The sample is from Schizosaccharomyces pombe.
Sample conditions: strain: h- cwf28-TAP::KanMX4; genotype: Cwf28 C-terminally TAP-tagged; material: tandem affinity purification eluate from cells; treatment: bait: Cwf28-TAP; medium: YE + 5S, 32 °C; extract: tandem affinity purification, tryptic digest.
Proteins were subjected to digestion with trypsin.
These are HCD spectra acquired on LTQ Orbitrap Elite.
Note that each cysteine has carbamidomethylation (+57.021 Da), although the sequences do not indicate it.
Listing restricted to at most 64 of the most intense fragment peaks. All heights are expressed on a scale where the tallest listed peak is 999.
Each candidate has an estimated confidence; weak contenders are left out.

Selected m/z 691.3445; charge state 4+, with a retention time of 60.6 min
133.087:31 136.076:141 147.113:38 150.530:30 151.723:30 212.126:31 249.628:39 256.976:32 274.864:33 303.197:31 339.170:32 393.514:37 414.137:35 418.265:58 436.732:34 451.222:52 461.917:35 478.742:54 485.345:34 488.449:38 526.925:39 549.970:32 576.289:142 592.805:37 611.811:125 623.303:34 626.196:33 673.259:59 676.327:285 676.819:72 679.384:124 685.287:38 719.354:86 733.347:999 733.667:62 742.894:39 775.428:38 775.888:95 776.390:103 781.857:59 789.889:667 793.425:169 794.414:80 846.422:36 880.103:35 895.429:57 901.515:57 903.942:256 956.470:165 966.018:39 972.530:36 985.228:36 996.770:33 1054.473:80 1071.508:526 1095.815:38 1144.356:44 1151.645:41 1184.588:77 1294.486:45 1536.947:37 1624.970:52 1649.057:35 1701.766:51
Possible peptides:
1. DRLVCLHEQAENLLDYNNFASIK (confidence 99%)
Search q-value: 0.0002
Source protein: Elongator complex protein 2 (elp2, O94533)
Protein's organism: Schizosaccharomyces pombe
Measured neutral mass: 2761.349 Da
Residues whose order the peaks leave open: D1-Q9, N18-F19, A20-I22
Annotated peaks:
133.087 31 unassigned
136.076 141 imm. Y
147.113 38 y1
150.530 30 unassigned
151.723 30 unassigned
212.126 31 unassigned
249.628 39 unassigned
256.976 32 unassigned
274.864 33 unassigned
303.197 31 unassigned
339.170 32 unassigned
393.514 37 unassigned
414.137 35 unassigned
418.265 58 y4
436.732 34 unassigned
451.222 52 b11^3
461.917 35 unassigned
478.742 54 y8^2
485.345 34 unassigned
488.449 38 unassigned
526.925 39 b13^3
549.970 32 unassigned
576.289 142 b9^2
592.805 37 y10^2
611.811 125 b10^2
623.303 34 unassigned
626.196 33 unassigned
673.259 59 unassigned
676.327 285 b11^2
676.819 72 unassigned
679.384 124 y6
685.287 38 unassigned
719.354 86 unassigned
733.347 999 b12^2
733.667 62 unassigned
742.894 39 unassigned
775.428 38 unassigned
775.888 95 unassigned
776.390 103 y7-NH3
781.857 59 unassigned
789.889 667 b13^2
793.425 169 y7
794.414 80 unassigned
846.422 36 b14^2
880.103 35 unassigned
895.429 57 b15-NH3^2
901.515 57 unassigned
903.942 256 b15^2
956.470 165 y8
966.018 39 unassigned
972.530 36 unassigned
985.228 36 unassigned
996.770 33 unassigned
1054.473 80 y9-NH3
1071.508 526 y9
1095.815 38 unassigned
1144.356 44 unassigned
1151.645 41 unassigned
1184.588 77 y10
1294.486 45 unassigned
1536.947 37 unassigned
1624.970 52 unassigned
1649.057 35 unassigned
1701.766 51 unassigned